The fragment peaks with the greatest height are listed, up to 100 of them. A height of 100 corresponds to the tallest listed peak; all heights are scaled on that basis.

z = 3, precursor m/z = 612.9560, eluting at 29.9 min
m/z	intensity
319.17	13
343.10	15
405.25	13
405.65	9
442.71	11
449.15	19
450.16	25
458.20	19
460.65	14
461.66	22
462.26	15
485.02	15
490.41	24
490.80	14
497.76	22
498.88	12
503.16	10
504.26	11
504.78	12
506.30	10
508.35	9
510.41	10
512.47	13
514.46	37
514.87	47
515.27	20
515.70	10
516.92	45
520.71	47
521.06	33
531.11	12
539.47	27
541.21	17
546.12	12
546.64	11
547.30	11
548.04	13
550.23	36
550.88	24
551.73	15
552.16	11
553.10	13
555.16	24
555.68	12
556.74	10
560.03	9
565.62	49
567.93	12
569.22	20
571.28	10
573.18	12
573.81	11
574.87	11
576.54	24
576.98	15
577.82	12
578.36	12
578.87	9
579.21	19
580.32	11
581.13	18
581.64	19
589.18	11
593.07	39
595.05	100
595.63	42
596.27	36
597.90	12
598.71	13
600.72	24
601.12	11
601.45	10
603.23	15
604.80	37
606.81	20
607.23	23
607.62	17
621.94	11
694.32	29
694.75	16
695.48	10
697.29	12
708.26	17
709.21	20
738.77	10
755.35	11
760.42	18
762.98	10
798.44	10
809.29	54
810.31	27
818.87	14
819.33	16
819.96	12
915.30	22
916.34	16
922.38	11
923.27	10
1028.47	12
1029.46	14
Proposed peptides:
1. AEVGKDESVITEEMN[Deamidated]GK (fairly confident, 90%)
Formula: C75H125N19O32S
Precursor error: +0.2 ppm
Intensity explained: 21%
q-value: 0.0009
Organism: Mus musculus
Observed mass: 1835.846 Da
Annotation: 319.17 [y(3)+] | 450.16 [y(4)+] | 579.21 [y(5)+] | 708.26 [y(6)+] | 809.29 [y(7)+] | 922.38 [y(8)+] | 461.66 [y(8)++] | 818.87 [y(15)++] | 915.30 [b(9)+] | 458.20 [b(9)++] | 1028.47 [b(10)+] | 514.87 [b(10)++] | 565.62 [b(11)++] | 694.32 [b(13)++] | 810.31 [y(7)+ iso1] | 916.34 [b(9)+ iso1]

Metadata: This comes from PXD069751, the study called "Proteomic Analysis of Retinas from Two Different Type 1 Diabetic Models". organism=Mus musculus. Sample conditions: material: retina. enzyme=trypsin. Measured on Orbitrap Eclipse (CID). Low-resolution MS/MS; allow 0.5 m/z on fragment masses.